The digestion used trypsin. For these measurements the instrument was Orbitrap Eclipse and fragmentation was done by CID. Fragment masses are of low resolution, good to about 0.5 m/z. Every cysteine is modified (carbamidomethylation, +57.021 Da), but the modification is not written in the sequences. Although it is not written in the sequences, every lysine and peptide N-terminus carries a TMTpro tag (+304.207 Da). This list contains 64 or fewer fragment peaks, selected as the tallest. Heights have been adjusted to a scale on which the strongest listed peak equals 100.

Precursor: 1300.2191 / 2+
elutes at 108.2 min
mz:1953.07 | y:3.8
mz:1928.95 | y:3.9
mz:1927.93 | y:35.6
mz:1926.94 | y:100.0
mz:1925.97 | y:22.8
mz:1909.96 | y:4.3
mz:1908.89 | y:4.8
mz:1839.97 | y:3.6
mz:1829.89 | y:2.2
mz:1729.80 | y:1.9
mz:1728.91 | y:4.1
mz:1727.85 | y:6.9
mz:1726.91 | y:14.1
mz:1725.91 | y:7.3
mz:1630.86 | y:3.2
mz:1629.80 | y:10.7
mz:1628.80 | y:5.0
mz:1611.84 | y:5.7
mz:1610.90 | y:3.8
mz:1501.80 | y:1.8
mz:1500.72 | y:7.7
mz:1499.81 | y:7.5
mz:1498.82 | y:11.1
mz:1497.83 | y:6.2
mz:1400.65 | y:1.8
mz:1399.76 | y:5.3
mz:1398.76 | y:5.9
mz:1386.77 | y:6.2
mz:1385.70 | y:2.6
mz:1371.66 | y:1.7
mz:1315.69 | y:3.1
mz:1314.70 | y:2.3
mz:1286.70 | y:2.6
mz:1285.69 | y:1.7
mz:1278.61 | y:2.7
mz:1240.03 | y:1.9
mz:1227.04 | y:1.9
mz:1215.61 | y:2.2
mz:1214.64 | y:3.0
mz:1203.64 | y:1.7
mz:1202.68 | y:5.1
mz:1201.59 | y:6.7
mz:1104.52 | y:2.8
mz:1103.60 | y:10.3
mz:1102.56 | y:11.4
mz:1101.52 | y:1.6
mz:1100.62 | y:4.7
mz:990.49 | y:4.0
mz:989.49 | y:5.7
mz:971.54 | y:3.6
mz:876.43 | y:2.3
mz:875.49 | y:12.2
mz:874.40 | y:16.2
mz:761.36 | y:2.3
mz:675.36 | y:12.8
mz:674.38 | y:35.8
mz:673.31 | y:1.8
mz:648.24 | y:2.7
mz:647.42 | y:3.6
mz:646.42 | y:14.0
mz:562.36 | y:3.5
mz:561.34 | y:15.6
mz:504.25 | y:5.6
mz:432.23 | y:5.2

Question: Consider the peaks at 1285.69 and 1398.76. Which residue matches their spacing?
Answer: The step is 113.07; leucine or isoleucine (L/I) has residue mass 113.08 and matches it.

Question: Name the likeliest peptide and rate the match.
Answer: AQGIPTVENALVLDLLTDAEGR (confident, 99%)

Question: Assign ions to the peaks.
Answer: {"674.38": "b4", "1925.97": "y18", "874.40": "y8", "561.34": "b3", "646.42": "a4", "675.36": "b4 iso1", "1102.56": "y10", "1725.91": "b14", "1201.59": "y11", "1497.83": "b12", "1398.76": "b11", "989.49": "y9", "1611.84": "y15-NH3", "504.25": "b2", "1399.76": "b11 iso1", "432.23": "y4", "1202.68": "y11 iso1", "1628.80": "y15", "1908.89": "y18-NH3", "1100.62": "b8", "1909.96": "y18-NH3 iso1", "990.49": "y9 iso1", "971.54": "b7", "562.36": "b3 iso1", "1214.64": "b9", "648.24": "y6", "1385.70": "y13", "761.36": "y7", "1314.70": "y12", "1215.61": "b9 iso1", "1285.69": "b10", "1101.52": "b8 iso1"}

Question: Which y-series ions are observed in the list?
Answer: y4, y6, y7, y8, y9, y10, y11, y12, y13, y15 and y18.

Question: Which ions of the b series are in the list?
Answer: b2, b3, b4, b7, b8, b9, b10, b11, b12 and b14.